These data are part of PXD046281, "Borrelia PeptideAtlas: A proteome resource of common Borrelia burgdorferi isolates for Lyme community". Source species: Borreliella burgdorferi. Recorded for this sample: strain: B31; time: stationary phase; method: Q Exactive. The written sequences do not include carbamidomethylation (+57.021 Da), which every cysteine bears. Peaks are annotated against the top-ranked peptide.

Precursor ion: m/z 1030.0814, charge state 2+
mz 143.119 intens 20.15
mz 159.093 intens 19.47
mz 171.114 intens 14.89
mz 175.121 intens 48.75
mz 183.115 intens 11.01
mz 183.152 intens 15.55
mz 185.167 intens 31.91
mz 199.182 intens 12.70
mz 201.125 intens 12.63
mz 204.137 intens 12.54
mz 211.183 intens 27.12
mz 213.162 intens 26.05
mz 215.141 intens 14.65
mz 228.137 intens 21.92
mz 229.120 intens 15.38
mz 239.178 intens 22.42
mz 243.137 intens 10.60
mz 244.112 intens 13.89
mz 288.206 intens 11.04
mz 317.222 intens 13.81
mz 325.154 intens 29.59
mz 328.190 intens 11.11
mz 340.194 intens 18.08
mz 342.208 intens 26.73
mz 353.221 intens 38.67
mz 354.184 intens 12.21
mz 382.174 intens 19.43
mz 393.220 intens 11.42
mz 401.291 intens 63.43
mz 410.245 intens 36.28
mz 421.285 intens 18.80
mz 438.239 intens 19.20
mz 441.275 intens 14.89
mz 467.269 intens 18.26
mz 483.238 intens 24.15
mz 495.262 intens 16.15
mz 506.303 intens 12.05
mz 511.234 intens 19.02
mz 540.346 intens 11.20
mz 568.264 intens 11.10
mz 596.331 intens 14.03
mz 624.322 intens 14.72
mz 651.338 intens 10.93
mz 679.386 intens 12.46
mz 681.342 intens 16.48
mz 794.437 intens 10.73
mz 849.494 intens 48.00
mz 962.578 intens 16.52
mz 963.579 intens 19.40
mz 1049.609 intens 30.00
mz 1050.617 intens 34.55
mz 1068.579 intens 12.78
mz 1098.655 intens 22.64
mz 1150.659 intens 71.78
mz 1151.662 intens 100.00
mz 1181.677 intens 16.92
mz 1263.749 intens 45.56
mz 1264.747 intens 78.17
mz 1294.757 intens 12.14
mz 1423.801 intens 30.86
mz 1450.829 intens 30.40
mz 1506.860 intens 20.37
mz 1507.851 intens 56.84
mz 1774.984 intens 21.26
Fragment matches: 175.12 -> y1 | 288.21 -> y2 | 401.29 -> y3 | 679.39 -> y5 | 849.49 -> y7 | 962.58 -> y8 | 1049.61 -> y9 | 1150.66 -> y10 | 1263.75 -> y11 | 1506.86 -> y13 | 228.14 -> GLG internal | 342.21 -> DIL internal | 159.09 -> imm. W | 963.58 -> y8 iso1 | 1050.62 -> y9 iso1 | 1151.66 -> y10 iso1
Candidates:
#1 (+42.01)-IINGLGWITSIGLYDILR | 99%
Modifications: acetylation on the N-terminus
Calculated monoisotopic mass: 2058.1514 Da
Matched intensity: 38%
Bond coverage: 10 of 17
Order not fixed by the main ion series: I1-L5, G6-W7, G12-L13, Y14-D15